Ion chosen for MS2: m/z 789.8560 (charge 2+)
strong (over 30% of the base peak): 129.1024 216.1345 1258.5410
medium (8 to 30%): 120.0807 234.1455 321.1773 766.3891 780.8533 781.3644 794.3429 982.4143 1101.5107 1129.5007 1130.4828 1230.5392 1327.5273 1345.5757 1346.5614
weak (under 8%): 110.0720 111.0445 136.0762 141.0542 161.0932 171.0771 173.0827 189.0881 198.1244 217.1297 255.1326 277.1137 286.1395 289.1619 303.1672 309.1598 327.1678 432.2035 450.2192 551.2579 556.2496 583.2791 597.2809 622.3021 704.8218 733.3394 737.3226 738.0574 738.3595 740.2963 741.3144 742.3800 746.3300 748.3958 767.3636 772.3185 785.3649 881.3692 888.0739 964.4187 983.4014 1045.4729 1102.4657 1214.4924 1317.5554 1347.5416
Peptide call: TSYNRGDSTFESKS [very strong, 99%]
Elemental formula: C65H99N19O27 | Calculated mass: 1577.6958 Da | Backbone bonds with an ion: 9 of 13 | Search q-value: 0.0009 | Protein: Fibrinogen alpha chain (FGA, P02671) | Location: 587-600
Peak annotations: 120.0807 -> immonium F, 136.0762 -> immonium Y, 161.0932 -> a2, 171.0771 -> b2-18, 189.0881 -> b2, 216.1345 -> y2-18, 234.1455 -> y2, 277.1137 -> int. FE, 303.1672 -> y3-18, 321.1773 -> y3, 432.2035 -> y4-18, 450.2192 -> y4, 556.2496 -> b10-18^2+, 597.2809 -> y5, 622.3021 -> b5, 737.3226 -> b13^2+, 767.3636 -> y7-18, 780.8533 -> precursor-18^2+, 781.3644 -> precursor-17^2+, 785.3649 -> y7, 794.3429 -> b7, 881.3692 -> b8, 964.4187 -> b9-18, 982.4143 -> b9, 983.4014 -> b9 isotope, 1101.5107 -> a10, 1129.5007 -> b10, 1230.5392 -> a11, 1258.5410 -> b11, 1317.5554 -> a12, 1327.5273 -> b12-18, 1345.5757 -> b12, 1346.5614 -> b12 isotope

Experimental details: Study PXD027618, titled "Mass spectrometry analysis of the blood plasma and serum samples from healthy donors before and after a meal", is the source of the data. Organism: Homo sapiens. Conditions of this sample: material: blood serum; clinical group: healthy; extract: endogenous peptides (below 10 kDa ultrafiltrate, C18 desalted). Protease digestion: not performed. What were the spectra measured on? Q Exactive HF.